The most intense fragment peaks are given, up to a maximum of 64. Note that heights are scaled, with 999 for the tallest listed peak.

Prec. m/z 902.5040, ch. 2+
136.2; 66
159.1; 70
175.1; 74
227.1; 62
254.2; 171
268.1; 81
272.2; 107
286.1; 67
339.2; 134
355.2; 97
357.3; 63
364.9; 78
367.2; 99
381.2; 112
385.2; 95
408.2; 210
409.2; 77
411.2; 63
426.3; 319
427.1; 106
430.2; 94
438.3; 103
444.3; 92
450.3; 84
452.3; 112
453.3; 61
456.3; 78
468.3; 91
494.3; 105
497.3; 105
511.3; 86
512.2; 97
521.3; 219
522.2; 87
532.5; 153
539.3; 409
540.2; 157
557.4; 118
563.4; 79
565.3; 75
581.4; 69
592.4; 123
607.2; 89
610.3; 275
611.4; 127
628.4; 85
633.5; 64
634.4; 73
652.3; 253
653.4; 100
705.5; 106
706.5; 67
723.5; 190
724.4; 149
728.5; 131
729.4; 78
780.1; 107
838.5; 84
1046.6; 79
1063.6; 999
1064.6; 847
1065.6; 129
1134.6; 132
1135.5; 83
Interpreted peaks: 175.1 y1; 1063.6 y10; 532.5 y10^2; 1134.6 y11; 286.1 b3; 444.3 b5; 557.4 b6; 272.2 y2-NH3; 385.2 y3-NH3; 633.5 y5-NH3; 1046.6 y10-NH3; 268.1 b3-H2O; 426.3 b5-H2O; 539.3 b6-H2O; 652.3 b7-H2O; 723.5 b8-H2O; 838.5 y7 or b9; 427.1 b5-H2O iso1; 540.2 b6-H2O iso1; 653.4 b7-H2O iso1; 1064.6 y10 iso1; 1135.5 y11 iso1
Top hit: ATLGTILAPGATSFTLNR [high, 90%]
Modified residues: none
Elemental formula: C80H134N22O25
Calculated mass: 1802.9890 Da
Precursor error: +2.4 ppm
Bond coverage: 6 of 17
Protein match: TonB-dependent receptor (NS258_07010, A0A147JA10)

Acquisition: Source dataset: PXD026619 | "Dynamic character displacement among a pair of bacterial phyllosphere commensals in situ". Species listed for the study: Rhizobium sp. Leaf68 and Sphingomonas sp. Leaf257. Cell pellets lysed in urea with sonication, reduced, alkylated, trypsin digested, C18 desalted; analysed by nanoUPLC on Orbitrap Fusion Tribrid, 3% ACN/0.1% FA resolubilization. The proteins were cleaved with trypsin. The fragmentation method was HCD, and the measurements were made on Orbitrap Fusion. The fragment scans are low resolution (about ±0.5 m/z).